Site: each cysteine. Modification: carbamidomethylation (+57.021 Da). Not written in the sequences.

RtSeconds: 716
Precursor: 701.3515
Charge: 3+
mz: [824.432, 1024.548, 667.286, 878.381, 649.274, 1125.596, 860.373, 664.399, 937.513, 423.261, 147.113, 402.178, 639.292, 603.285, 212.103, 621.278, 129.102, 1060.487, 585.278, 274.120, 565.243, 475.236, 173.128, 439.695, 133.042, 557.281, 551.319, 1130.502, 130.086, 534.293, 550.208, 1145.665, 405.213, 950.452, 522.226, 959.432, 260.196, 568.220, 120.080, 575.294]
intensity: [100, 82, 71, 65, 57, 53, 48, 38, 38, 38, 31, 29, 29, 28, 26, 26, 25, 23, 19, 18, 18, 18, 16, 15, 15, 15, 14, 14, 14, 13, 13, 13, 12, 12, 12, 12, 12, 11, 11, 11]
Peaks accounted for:
- 129.102: y1-H2O
- 130.086: y1-NH3
- 133.042: Imm-C(cam)
- 147.113: y1
- 212.103: internal PN
- 260.196: y2
- 274.120: internal LC
- 402.178: internal CLQ
- 405.213: internal LQY
- 423.261: y3
- 439.695: b8 2+
- 534.293: y4-NH3
- 550.208: b5-H2O
- 551.319: y4
- 565.243: internal CLQY
- 568.220: b5
- 603.285: b6-CH4SO
- 639.292: a6
- 649.274: b6-H2O
- 664.399: y5
- 667.286: b6
- 824.432: y6
- 860.373: b8-H2O
- 878.381: b8
- 937.513: y7
- 959.432: b9-H2O
- 1024.548: y8
- 1060.487: b10-H2O
- 1125.596: y9
Sequence: EM(+15.99)GPHVPNVTSLCLQYIK (prob. 98%)
Mods: oxidation on M2 | Molecular formula: C92H148N24O28S2 | Theoretical neutral mass: 2101.0336 Da | Precursor mass error: -0.5 ppm | Bonds covered: 12 of 17 | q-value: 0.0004

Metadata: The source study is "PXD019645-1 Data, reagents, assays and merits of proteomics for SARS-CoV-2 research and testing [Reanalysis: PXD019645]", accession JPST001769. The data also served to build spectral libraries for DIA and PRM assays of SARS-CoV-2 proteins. Cleaved with trypsin. Source instrument: Orbitrap Fusion Lumos.